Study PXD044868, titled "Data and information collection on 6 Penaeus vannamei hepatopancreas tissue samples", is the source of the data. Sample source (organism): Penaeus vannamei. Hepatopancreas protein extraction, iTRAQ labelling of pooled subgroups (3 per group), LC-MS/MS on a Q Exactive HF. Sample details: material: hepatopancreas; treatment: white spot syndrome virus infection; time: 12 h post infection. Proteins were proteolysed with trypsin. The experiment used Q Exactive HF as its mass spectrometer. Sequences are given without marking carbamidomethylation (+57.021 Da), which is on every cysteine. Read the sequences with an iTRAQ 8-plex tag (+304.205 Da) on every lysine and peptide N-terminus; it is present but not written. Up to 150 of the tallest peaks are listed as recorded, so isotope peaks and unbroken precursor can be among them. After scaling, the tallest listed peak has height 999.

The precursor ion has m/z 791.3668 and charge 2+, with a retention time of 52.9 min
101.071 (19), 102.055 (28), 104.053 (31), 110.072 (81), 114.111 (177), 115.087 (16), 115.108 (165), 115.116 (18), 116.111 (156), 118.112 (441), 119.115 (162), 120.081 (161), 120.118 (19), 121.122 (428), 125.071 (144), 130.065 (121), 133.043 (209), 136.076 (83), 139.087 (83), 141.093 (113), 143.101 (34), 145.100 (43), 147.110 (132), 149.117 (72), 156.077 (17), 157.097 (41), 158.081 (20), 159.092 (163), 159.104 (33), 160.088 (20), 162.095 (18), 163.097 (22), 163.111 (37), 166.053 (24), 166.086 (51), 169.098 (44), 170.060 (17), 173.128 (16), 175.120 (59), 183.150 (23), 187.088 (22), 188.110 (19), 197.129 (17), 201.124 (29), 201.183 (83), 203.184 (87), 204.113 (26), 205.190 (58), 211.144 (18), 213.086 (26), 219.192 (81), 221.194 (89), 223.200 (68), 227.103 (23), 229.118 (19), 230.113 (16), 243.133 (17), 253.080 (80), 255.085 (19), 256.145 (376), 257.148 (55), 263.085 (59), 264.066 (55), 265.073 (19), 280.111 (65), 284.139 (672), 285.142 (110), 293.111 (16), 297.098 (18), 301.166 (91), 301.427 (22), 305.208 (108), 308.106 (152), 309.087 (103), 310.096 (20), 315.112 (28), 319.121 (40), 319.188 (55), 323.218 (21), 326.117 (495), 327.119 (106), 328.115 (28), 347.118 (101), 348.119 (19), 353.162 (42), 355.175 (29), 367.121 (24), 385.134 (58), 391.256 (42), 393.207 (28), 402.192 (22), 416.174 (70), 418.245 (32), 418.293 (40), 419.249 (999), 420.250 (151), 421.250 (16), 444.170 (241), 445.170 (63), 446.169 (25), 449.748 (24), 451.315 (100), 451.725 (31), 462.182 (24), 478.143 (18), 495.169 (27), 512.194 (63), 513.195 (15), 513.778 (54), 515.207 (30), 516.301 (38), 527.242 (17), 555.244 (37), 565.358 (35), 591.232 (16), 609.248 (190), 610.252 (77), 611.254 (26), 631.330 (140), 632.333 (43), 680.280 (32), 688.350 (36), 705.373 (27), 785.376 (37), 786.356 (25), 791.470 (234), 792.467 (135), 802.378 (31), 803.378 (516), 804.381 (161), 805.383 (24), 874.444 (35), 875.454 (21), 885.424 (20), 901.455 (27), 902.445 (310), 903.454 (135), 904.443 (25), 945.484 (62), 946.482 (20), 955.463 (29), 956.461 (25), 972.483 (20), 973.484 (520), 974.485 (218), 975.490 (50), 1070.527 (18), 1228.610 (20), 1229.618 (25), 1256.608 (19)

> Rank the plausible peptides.
NPDGDVAPWCF
Estimated probability: 0.99

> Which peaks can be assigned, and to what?
b1 (419.249), int. PW (284.139), b7 (973.484), b5 (803.378), y2 (326.117), reporter (118.112), reporter (121.122), int. PW-CO (256.145), b6 (902.445), int. PWC (444.170), b7 13C (974.485), Imm-C(cam) (133.043), y4 (609.248), reporter (114.111), reporter (115.108), Imm-W (159.092), reporter (119.115), b5 13C (804.381), reporter (116.111), y2-H2O (308.106), b1 13C (420.250), b3 (631.330), b6 13C (903.454), int. PW 13C (285.142), intact tag (305.208), y2 13C (327.119), y4 13C (610.252), y3 (512.194), int. PWC 13C (445.170), a7 (945.484), int. PDGD (385.134), int. PW-CO 13C (257.148), y1 (166.086), b7 13C2 (975.490), int. AP (169.098), b3 13C (632.333), a1 (391.256), b2 (516.301), b5-H2O (785.376), b4 (688.350), y5 (680.280), int. APWC (515.207), b7-H2O (955.463), int. APW (355.175), int. PD (213.086), y4 13C2 (611.254), b7-H2O 13C (956.461), a9 13C (1229.618), int. PWC 13C2 (446.169), b5-NH3 (786.356), b5 13C2 (805.383), a7 13C (946.482), a9 (1228.610), b6-NH3 (885.424), b9 (1256.608), reporter (120.118), reporter (115.116), b8 (1070.527), b1 13C2 (421.250), y4-H2O (591.232), y3 13C (513.195)

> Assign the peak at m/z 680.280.
The peak at m/z 680.280 comes from y5, that is, the last 5 residues (APWCF), charge 1+.